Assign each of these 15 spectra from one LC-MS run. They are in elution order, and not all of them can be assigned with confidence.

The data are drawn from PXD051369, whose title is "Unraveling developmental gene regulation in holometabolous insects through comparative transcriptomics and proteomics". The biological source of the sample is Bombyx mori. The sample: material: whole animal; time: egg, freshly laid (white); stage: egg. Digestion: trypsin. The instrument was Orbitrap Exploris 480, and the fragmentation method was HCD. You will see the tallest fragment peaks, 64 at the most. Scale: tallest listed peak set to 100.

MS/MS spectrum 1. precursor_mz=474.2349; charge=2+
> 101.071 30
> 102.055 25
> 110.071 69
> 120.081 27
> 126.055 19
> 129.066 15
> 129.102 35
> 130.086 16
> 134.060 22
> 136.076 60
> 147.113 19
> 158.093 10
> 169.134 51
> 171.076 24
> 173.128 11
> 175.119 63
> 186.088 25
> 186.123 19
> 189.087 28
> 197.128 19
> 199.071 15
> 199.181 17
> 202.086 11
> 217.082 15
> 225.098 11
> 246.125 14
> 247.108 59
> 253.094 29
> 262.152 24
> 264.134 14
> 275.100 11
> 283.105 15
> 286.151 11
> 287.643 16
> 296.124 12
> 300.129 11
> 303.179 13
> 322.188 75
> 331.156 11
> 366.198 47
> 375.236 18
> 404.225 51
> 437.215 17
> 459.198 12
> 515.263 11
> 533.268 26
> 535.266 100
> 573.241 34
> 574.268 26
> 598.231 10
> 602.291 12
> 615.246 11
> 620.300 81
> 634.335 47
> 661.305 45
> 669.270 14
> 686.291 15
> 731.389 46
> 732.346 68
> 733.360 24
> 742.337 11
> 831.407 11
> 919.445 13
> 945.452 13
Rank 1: ESPVC[Carbamidomethyl]ISR (0.99)
Measured neutral mass: 946.455 Da
Fragment assignments: {"a1": 102.055, "y1-NH3": 158.093, "y1": 175.119, "a2": 189.087, "b2-H2O": 199.071, "b2": 217.082, "y2": 262.152, "b3-H2O": 296.124, "y6(2+)": 366.198, "y3": 375.236, "y4": 535.266, "b5": 573.241, "y5": 634.335, "y6": 731.389}
Further peaks fit a co-eluting peptide: NTFHDAISETQR, charge 3, m/z 473.56; its peaks: y2 303.179, y3 404.225, y4 533.268, y5 620.300, b6 686.291, y8 919.445

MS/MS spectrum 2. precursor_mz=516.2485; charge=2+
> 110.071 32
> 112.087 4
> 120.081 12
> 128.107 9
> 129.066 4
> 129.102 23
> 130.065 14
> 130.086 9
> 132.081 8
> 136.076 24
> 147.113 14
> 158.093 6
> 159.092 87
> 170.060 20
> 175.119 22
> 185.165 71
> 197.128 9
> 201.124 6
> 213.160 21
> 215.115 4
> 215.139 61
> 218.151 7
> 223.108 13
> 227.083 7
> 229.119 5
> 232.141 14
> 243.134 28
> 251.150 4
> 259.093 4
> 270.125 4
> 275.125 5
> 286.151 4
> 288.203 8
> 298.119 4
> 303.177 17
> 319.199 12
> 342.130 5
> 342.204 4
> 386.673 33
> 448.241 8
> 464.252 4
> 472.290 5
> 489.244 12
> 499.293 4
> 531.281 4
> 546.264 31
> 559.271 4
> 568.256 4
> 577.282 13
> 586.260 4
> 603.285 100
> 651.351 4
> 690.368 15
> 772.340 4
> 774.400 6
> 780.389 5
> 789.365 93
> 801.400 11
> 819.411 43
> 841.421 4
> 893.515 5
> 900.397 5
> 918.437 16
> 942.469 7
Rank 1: LEWGGGEAGR (0.99)
Measured neutral mass: 1030.482 Da
Fragment assignments: {"R-NH3 immonium": 112.087, "int. AG": 129.066, "y1-NH3": 158.093, "W immonium": 159.092, "y1": 175.119, "y2-NH3": 215.115, "a2": 215.139, "y2": 232.141, "b2": 243.134, "y3-NH3": 286.151, "y3": 303.177, "y8-NH3(2+)": 386.673, "y5": 489.244, "y6": 546.264, "y7-NH3": 586.260, "y7": 603.285, "y8-NH3": 772.340, "y8": 789.365, "y9-H2O": 900.397}

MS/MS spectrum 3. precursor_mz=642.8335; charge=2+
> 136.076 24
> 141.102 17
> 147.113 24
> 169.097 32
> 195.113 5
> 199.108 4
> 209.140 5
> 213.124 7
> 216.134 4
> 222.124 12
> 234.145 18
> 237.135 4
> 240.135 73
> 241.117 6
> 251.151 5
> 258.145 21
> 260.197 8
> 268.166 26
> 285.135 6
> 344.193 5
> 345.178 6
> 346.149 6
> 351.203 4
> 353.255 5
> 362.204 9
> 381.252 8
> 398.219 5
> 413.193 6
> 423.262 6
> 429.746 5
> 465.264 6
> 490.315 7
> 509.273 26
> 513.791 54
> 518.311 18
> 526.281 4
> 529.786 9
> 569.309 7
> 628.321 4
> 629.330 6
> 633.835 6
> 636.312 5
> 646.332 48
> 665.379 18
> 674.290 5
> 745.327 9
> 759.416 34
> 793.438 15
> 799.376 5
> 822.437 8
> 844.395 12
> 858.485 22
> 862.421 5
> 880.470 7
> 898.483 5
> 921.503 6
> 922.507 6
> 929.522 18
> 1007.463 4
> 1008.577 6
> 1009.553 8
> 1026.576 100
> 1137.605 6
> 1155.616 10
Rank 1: EPHVNDAVYIK (0.99)
Measured neutral mass: 1283.652 Da
Fragment assignments: {"Y immonium": 136.076, "y1": 147.113, "a2": 199.108, "y2": 260.197, "b3-H2O": 346.149, "y3": 423.262, "y9(2+)": 529.786, "y10-H2O(2+)": 569.309, "p-H2O(2+)": 633.835, "b6-H2O": 674.290, "b7-H2O": 745.327, "y7": 822.437, "b8-H2O": 844.395, "y8": 921.503, "y8 iso1": 922.507, "b9-H2O": 1007.463, "y10-H2O": 1137.605, "y10": 1155.616}

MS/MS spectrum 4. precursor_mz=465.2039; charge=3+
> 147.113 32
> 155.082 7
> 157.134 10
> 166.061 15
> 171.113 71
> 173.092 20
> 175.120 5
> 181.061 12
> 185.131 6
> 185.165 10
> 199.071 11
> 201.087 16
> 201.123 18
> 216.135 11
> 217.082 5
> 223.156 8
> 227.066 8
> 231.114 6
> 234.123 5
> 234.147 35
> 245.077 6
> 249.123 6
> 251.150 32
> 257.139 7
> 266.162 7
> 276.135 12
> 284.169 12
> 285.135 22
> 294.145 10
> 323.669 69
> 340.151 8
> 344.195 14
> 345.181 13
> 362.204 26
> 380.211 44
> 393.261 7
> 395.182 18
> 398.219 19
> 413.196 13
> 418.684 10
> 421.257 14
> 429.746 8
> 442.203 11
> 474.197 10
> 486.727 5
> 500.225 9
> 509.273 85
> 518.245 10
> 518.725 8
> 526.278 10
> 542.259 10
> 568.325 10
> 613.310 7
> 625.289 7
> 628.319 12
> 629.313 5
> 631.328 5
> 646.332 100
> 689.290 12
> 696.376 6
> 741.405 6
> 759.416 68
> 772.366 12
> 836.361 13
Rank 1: EDLAEFM[Oxidation]EEHK (0.90)
Measured neutral mass: 1392.590 Da
Fragment assignments: {"y1": 147.113, "a2": 217.082, "b2-H2O": 227.066, "b2": 245.077, "y2-H2O": 266.162, "y2": 284.169, "b3-H2O": 340.151, "y6(2+)": 418.684, "y7-H2O(2+)": 474.197, "y8-CH4SO(2+)": 486.727, "y8(2+)": 518.725, "y4": 542.259, "y5": 689.290, "y6-CH4SO": 772.366, "y6": 836.361}

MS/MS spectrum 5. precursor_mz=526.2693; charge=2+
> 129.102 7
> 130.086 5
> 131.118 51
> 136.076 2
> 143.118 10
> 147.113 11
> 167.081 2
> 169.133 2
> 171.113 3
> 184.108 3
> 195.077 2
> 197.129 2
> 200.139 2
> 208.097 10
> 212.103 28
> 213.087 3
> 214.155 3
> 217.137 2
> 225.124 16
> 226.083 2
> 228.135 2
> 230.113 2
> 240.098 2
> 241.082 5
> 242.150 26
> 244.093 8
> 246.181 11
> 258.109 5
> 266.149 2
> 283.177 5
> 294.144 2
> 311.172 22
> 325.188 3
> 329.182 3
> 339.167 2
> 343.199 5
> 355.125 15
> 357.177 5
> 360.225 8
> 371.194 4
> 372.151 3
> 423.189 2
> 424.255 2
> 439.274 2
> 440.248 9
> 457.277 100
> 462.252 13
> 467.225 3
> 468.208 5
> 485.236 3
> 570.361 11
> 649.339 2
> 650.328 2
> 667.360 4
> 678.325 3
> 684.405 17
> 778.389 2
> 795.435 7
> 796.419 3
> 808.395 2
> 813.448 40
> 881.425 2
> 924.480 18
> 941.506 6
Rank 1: AVEAYLEEK (0.50); other (0.50)
Measured neutral mass: 1050.524 Da
Fragment assignments: {"y1-H2O": 129.102, "y1-NH3": 130.086, "Y immonium": 136.076, "a2": 143.118, "y1": 147.113, "b2": 171.113, "a4": 343.199, "b4": 371.194, "y7": 881.425}

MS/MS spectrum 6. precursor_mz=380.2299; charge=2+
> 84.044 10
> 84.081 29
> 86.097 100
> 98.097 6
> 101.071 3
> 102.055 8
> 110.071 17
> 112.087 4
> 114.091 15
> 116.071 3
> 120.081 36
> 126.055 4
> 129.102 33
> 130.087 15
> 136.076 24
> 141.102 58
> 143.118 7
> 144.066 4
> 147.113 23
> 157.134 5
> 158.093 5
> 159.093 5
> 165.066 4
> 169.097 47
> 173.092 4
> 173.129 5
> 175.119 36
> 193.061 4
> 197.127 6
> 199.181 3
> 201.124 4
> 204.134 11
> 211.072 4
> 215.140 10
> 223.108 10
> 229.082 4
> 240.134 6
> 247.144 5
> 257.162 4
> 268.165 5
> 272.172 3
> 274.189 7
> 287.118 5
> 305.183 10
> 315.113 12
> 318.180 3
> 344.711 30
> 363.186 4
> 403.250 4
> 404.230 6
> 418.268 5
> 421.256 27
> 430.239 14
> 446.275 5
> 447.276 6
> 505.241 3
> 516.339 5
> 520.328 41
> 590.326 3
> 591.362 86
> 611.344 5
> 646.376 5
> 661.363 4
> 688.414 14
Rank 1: APAVFVR (0.99)
Measured neutral mass: 758.445 Da
Fragment assignments: {"R-NH3 immonium": 112.087, "F immonium": 120.081, "a2": 141.102, "y1-NH3": 158.093, "b2": 169.097, "y1": 175.119, "b3": 240.134, "int. VF": 247.144, "y2-NH3": 257.162, "int. PAV": 268.165, "y2": 274.189, "int. AVF": 318.180, "y6(2+)": 344.711, "y3-NH3": 404.230, "y3": 421.256, "y4": 520.328, "y5": 591.362, "y6": 688.414}

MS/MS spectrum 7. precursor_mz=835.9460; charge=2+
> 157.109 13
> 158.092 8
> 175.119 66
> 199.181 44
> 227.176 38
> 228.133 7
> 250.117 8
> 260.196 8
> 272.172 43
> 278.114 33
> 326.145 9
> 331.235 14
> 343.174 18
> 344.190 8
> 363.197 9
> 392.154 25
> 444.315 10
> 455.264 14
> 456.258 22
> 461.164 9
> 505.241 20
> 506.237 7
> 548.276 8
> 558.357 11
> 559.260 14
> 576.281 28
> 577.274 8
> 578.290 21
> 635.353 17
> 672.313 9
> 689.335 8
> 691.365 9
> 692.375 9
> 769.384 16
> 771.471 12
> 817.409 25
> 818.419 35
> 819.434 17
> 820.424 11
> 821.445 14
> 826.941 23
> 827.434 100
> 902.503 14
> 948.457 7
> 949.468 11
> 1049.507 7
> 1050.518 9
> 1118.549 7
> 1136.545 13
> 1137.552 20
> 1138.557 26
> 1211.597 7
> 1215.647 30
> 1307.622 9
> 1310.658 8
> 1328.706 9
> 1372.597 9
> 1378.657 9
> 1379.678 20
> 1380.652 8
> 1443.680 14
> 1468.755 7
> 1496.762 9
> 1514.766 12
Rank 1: RGEIPSELSGQGVSVR (0.90)
Measured neutral mass: 1669.877 Da
Fragment assignments: {"y1-H2O": 157.109, "y1-NH3": 158.092, "y1": 175.119, "b3-NH3": 326.145, "b3": 343.174, "y3-NH3": 344.190, "b4": 456.258, "b10-NH3(2+)": 505.241, "b7": 769.384, "p-H2O(2+)": 826.941, "p-NH3(2+)": 827.434, "y9": 902.503, "b11-NH3": 1137.552, "b11-NH3 iso1": 1138.557, "b12": 1211.597, "y12": 1215.647, "b13": 1310.658, "y13": 1328.706, "b14-H2O": 1379.678, "b14-NH3": 1380.652, "b15": 1496.762, "y15": 1514.766}
Further peaks fit a co-eluting peptide: LIASM[Oxidation]STEQLSQTSR, charge 2, m/z 834.42; its peaks: b2 227.176, y3 363.197, y5 578.290, y7 819.434, y10 1136.545

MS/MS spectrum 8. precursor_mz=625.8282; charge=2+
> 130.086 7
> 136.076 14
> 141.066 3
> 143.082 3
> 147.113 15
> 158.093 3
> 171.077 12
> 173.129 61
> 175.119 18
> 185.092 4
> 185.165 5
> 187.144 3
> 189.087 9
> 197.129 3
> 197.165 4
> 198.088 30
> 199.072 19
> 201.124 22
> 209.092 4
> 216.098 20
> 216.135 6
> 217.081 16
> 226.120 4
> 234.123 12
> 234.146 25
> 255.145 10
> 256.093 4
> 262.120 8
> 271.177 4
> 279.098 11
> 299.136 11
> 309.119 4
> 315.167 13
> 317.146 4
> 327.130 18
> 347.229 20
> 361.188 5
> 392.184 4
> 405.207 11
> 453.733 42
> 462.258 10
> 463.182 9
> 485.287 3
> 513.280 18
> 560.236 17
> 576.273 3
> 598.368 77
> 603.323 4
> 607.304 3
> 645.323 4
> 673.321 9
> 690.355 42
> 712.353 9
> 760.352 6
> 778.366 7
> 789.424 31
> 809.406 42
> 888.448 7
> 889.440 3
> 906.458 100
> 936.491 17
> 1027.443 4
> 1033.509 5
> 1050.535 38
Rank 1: TVNFVSNNSIR (0.65); TVNFVSNNSLR (0.35)
Measured neutral mass: 1249.642 Da
Fragment assignments, taking the likeliest candidate: {"y1-NH3": 158.093, "a2": 173.129, "y1": 175.119, "b2": 201.124, "y2-NH3": 271.177, "b3": 315.167, "int. VNF": 361.188, "y5": 603.323, "y6-NH3": 673.321, "y6": 690.355, "y7": 789.424, "y8": 936.491, "y9-NH3": 1033.509, "y9": 1050.535}

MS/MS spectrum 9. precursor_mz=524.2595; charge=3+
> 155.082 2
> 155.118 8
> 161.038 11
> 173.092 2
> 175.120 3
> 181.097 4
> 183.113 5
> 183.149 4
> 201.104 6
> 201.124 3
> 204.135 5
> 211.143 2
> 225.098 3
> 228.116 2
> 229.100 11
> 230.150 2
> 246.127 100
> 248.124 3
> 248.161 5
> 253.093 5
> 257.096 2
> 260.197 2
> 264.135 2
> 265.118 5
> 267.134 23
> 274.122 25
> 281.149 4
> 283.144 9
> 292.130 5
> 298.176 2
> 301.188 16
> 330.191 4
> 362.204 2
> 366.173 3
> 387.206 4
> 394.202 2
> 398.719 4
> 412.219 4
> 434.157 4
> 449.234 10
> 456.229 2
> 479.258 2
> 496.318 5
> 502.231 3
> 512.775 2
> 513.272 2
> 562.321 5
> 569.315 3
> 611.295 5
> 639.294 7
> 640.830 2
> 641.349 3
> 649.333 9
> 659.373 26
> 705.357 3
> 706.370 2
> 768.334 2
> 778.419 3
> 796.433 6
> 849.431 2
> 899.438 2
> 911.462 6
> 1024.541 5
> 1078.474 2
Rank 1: C[Carbamidomethyl]IC[Carbamidomethyl]LLDHPISNTK (0.90)
Measured neutral mass: 1569.757 Da
Fragment assignments: {"y3-NH3(2+)": 173.092, "int. IS-H2O": 183.113, "int. PI-CO": 183.149, "int. IS": 201.124, "int. PI": 211.143, "int. DH-CO": 225.098, "y2-H2O": 230.150, "a2": 246.127, "y2": 248.161, "int. DH": 253.093, "b2": 274.122, "int. PIS": 298.176, "y6(2+)": 330.191, "y3": 362.204, "int. IC[Carbamidomethyl]L": 387.206, "y7(2+)": 398.719, "int. PISN": 412.219, "b3": 434.157, "y4": 449.234, "y8(2+)": 456.229, "int. LLDH": 479.258, "int. C[Carbamidomethyl]LLD": 502.231, "y9(2+)": 512.775, "y9(2+) iso1": 513.272, "y5": 562.321, "y10(2+)": 569.315, "y11(2+)": 649.333, "y6": 659.373, "y7-H2O": 778.419, "y7": 796.433, "y8": 911.462, "y9": 1024.541}

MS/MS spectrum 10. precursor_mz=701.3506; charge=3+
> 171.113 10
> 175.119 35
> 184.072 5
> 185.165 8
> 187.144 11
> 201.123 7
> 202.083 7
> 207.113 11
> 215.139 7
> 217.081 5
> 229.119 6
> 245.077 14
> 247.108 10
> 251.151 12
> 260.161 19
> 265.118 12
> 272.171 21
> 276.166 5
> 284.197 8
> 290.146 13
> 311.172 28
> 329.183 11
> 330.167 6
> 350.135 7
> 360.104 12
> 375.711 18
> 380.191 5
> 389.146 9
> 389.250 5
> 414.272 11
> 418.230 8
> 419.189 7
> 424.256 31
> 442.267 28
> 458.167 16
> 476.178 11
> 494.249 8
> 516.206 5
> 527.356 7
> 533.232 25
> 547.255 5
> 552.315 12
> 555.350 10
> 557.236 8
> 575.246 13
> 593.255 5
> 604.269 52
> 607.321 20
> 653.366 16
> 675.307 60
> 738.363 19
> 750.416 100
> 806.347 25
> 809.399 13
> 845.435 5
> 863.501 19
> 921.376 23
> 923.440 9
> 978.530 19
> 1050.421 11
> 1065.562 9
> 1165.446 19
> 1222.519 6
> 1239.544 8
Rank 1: LHENLMANNSDLPTYLTR (0.99)
Measured neutral mass: 2101.030 Da
Fragment assignments: {"y1": 175.119, "b2": 251.151, "y2": 276.166, "y6(2+)": 375.711, "b3": 380.191, "y3": 389.250, "y4": 552.315, "b5": 607.321, "y5": 653.366, "b6": 738.363, "y6": 750.416, "b7": 809.399, "y7": 863.501, "b8": 923.440, "y8": 978.530, "y9": 1065.562, "b11-NH3": 1222.519, "b11": 1239.544}
Further peaks fit a co-eluting peptide: EYNSVMTLDEDMAANEDR, charge 3, m/z 701.63; its peaks: y2 290.146, y3 419.189, y4 533.232, b5 593.255, y5 604.269, y6 675.307, y7 806.347, y8 921.376, y9 1050.421, y10 1165.446

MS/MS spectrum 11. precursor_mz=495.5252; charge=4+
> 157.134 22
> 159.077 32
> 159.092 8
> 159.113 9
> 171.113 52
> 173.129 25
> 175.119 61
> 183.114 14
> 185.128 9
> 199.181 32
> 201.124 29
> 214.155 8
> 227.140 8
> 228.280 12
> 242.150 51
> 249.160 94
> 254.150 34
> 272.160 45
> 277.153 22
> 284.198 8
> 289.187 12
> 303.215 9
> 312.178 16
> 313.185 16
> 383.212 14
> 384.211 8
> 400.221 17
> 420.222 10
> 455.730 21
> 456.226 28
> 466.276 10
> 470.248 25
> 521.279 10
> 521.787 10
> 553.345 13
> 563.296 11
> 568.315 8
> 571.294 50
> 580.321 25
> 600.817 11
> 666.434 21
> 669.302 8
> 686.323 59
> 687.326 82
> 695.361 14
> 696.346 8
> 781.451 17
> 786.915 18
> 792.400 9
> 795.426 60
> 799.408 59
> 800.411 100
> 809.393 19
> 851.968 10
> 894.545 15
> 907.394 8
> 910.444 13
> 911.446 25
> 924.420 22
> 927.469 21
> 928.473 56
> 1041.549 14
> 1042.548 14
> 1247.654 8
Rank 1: YLLSVRPLLDNDNYKR (0.99)
Measured neutral mass: 1978.072 Da
Fragment assignments: {"y1": 175.119, "a2": 249.160, "b2": 277.153, "y2": 303.215, "y3": 466.276, "y4-NH3": 563.296, "y14(3+)": 568.315, "y4": 580.321, "y13-NH3(2+)": 786.915, "y13(2+)": 795.426, "y6": 809.393, "y14(2+)": 851.968, "y7-NH3": 907.394, "y7": 924.420}
Further peaks fit a co-eluting peptide: GLISALQLDTSAHR, charge 3, m/z 494.61; its peaks: b2 171.113, b3 284.198, y2 312.178, y4 470.248, y5 571.294, y6 686.323, y7 799.408, y8 927.469

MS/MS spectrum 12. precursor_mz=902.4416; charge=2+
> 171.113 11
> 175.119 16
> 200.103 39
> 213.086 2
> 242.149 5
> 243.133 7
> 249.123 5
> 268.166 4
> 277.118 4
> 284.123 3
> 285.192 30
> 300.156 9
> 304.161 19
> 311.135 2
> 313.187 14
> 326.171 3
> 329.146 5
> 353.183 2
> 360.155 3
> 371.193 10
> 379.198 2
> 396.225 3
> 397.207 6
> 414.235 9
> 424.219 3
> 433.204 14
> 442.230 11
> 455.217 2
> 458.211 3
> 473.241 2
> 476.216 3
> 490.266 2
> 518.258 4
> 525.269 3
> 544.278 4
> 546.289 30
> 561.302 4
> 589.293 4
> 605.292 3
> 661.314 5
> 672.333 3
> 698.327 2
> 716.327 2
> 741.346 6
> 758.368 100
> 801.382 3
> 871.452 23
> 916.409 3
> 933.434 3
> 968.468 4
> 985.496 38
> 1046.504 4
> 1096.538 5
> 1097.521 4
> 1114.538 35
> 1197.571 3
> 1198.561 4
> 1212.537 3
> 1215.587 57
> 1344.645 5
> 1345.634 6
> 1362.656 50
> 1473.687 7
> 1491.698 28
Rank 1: AAGLEFTENLPDIEER (0.99)
Measured neutral mass: 1802.869 Da
Fragment assignments: {"int. GL": 171.113, "y1": 175.119, "b3": 200.103, "int. PD": 213.086, "int. AGL": 242.149, "int. LE": 243.133, "int. FT": 249.123, "int. EF": 277.118, "a4": 285.192, "int. GLE": 300.156, "y2": 304.161, "b4": 313.187, "int. LPD": 326.171, "int. AGLE": 371.193, "a5": 414.235, "b5-H2O": 424.219, "y3": 433.204, "b5": 442.230, "int. PDIE": 455.217, "y4": 546.289, "a6": 561.302, "b6": 589.293, "y5": 661.314, "b7-H2O": 672.333, "y6-NH3": 741.346, "y6": 758.368, "b8-H2O": 801.382, "y7": 871.452, "b9-NH3": 916.409, "b9": 933.434, "y8-NH3": 968.468, "y8": 985.496, "y9-NH3": 1097.521, "y9": 1114.538, "y10-H2O": 1197.571, "y10-NH3": 1198.561, "y10": 1215.587, "y11-H2O": 1344.645, "y11-NH3": 1345.634, "y11": 1362.656, "y12-H2O": 1473.687, "y12": 1491.698}

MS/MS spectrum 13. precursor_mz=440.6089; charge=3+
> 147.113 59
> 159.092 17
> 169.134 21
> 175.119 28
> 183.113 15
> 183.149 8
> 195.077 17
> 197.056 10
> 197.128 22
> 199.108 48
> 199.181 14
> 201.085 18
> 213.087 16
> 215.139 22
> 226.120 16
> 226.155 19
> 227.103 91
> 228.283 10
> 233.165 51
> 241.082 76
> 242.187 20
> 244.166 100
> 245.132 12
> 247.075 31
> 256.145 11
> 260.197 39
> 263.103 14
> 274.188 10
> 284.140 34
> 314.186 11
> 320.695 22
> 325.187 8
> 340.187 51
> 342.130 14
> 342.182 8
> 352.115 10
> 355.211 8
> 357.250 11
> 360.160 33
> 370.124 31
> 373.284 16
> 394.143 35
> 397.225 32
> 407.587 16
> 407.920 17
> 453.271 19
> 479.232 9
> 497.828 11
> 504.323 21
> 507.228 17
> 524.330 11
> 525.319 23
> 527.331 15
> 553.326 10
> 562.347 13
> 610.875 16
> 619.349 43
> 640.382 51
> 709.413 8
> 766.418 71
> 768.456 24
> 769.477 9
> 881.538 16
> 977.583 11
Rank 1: VPEILKPWLPK (0.99)
Measured neutral mass: 1318.805 Da
Fragment assignments: {"y1": 147.113, "W immonium": 159.092, "a2": 169.134, "b2": 197.128, "y2-H2O": 226.155, "y2": 244.166, "y5(2+)": 320.695, "int. PEI": 340.187, "y3": 357.250, "int. PWL": 397.225, "y10(3+)": 407.587, "y10(3+) iso1": 407.920, "int. PEIL": 453.271, "y8(2+)": 497.828, "y4-H2O": 525.319, "y9(2+)": 562.347, "y10(2+)": 610.875, "y5": 640.382}
Further peaks fit a co-eluting peptide: IFDMLLK, charge 2, m/z 440.25; its peaks: y2 260.197, y3 373.284, y4 504.323, b4 507.228, y5 619.349, y6 766.418

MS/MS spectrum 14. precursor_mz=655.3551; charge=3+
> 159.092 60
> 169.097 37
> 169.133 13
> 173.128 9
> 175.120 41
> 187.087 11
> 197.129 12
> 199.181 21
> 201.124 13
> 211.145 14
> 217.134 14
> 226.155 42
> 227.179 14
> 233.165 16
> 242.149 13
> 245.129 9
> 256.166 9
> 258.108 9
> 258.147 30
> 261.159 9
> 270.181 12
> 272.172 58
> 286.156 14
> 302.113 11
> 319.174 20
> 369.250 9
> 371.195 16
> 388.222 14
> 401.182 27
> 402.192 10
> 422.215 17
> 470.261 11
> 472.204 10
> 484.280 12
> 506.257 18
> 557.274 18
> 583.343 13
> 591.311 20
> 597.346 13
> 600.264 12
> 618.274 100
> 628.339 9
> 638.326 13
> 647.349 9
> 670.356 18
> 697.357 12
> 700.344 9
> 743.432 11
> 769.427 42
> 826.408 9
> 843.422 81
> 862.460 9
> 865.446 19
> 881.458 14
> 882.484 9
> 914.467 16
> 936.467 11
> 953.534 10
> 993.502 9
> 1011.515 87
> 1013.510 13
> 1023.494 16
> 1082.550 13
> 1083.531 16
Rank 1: VWDVGVLLAPAPKPGTSEQ (0.99)
Measured neutral mass: 1963.043 Da
Fragment assignments: {"W immonium": 159.092, "int. AP": 169.097, "int. PK": 226.155, "int. VGV": 256.166, "y2-H2O": 258.108, "int. GVL": 270.181, "b2": 286.156, "int. WD": 302.113, "int. VGVL": 369.250, "int. DVGV": 371.195, "b3": 401.182, "y8(2+)": 422.215, "int. PGTSE": 472.204, "y10(2+)": 506.257, "b5": 557.274, "y6-H2O": 600.264, "y6": 618.274, "b6-H2O": 638.326, "b7": 769.427, "y8": 843.422, "y9": 914.467, "y10-H2O": 993.502, "y10": 1011.515, "y11": 1082.550}

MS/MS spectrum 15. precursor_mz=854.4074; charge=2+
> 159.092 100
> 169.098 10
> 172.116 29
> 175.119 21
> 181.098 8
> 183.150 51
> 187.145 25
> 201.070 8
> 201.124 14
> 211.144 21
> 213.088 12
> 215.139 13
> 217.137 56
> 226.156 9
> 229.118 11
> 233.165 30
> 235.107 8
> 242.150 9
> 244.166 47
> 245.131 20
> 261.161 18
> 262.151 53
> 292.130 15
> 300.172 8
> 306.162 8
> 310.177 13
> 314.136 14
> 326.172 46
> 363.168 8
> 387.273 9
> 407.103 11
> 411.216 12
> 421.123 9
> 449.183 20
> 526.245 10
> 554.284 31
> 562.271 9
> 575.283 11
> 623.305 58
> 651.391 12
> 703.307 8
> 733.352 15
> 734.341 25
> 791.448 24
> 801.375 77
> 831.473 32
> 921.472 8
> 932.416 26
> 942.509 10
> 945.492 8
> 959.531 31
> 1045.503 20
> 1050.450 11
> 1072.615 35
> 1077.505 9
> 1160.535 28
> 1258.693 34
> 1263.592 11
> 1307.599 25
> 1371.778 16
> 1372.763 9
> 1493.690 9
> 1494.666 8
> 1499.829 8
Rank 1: TLWFDLMPETSPRD (0.99)
Measured neutral mass: 1706.800 Da
Fragment assignments: {"W immonium": 159.092, "a2": 187.145, "b2": 215.139, "int. WFD": 449.183, "int. LWFD": 562.271, "y5": 575.283, "y7": 801.375, "y8": 932.416, "y9": 1045.503, "y10": 1160.535, "y11": 1307.599, "y12": 1493.690}